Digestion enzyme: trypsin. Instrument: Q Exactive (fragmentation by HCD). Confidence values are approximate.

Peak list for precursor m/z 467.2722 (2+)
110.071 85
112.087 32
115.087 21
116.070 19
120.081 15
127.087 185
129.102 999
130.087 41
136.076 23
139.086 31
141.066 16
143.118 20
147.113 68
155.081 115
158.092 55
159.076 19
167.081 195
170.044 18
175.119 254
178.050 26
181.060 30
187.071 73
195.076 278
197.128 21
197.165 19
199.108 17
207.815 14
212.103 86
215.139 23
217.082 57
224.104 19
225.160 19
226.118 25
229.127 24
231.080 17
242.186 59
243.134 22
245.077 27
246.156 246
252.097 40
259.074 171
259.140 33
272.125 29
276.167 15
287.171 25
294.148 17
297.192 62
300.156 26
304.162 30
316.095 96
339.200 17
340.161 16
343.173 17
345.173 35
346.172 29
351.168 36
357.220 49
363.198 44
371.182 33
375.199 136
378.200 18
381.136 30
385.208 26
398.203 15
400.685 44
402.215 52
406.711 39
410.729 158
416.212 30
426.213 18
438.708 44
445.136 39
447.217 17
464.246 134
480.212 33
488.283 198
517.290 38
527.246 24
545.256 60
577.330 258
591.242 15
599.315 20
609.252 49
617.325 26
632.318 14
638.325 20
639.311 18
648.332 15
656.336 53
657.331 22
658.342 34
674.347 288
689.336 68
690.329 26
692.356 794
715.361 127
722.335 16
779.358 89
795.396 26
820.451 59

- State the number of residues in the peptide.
  A total of 8 residues.

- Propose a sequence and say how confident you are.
  LKDLTSTR 99%

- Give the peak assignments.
  - y1, 175.119
- y2, 276.167
- y3, 363.198
- y4, 464.246
- y5, 577.330
- y6, 692.356
- y7, 820.451
- y7²⁺, 410.729
- b2, 242.186
- y1-NH3, 158.092
- y2-NH3, 259.140
- y3-NH3, 346.172
- y4-NH3, 447.217
- y6-H2O, 674.347
- y7-NH3²⁺, 402.215
- b2-NH3, 225.160
- b3-H2O, 339.200
- imm(R-NH3), 112.087

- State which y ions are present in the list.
  y1, y2, y3, y4, y5, y6 and y7.

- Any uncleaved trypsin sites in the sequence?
  1, located after K2.